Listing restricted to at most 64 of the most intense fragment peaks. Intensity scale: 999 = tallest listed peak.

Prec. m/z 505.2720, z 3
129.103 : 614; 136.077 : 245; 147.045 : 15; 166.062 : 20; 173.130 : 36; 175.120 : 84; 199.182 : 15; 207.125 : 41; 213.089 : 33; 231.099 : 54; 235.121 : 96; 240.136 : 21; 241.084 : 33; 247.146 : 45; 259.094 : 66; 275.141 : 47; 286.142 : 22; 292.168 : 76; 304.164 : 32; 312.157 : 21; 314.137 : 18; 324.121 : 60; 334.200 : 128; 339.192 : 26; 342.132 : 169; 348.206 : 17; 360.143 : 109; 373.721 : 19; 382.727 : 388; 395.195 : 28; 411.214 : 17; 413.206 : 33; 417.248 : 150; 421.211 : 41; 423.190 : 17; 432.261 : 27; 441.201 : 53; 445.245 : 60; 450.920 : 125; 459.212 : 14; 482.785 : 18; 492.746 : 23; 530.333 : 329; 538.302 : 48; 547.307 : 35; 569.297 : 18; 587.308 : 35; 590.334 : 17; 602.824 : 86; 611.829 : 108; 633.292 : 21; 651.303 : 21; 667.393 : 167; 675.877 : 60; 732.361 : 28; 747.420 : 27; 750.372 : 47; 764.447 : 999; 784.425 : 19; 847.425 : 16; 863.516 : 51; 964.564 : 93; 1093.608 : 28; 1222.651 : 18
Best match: YKEETVPHLIER [99%]
Backbone bonds with an ion: 11 of 11; Protein match: Large ribosomal subunit protein uL5 (rplE, Q1Q145); Observed mass: 1512.794 Da; Order not fixed by the main ion series: none
Marked peaks:
175.12  y1+
304.16  y2+
417.25  y3+
530.33  y4+
667.39  y5+
334.20  y5++
764.45  y6+
382.73  y6++
863.52  y7+
432.26  y7++
964.56  y8+
482.79  y8++
1093.61  y9+
547.31  y9++
1222.65  y10+
611.83  y10++
675.88  y11++
450.92  y11+++
292.17  b2+
421.21  b3+
651.30  b5+
750.37  b6+
847.43  b7+
492.75  b8++
747.42  y6-NH3+
373.72  y6-H2O++
538.30  y9-H2O++
602.82  y10-H2O++
275.14  b2-NH3+
633.29  b5-H2O+
732.36  b6-H2O+
207.13  int. PH-CO
213.09  int. ET-H2O
231.10  int. ET
235.12  int. PH
241.08  int. EE-H2O
259.09  int. EE
342.13  int. EET-H2O
348.21  int. PHL
360.14  int. EET
459.21  int. EETV
590.33  int. PHLIE
136.08  immonium Y

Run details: This sample is of Candidatus Kuenenia stuttgartensis origin. Experimental condition: run type: fraction series; strain: CSTR1; material: cell extract; extract: size exclusion fraction F3 (0.5 mL); fraction: F3. Protein cleavage by trypsin. For these measurements the instrument was Orbitrap Fusion and fragmentation was done by HCD.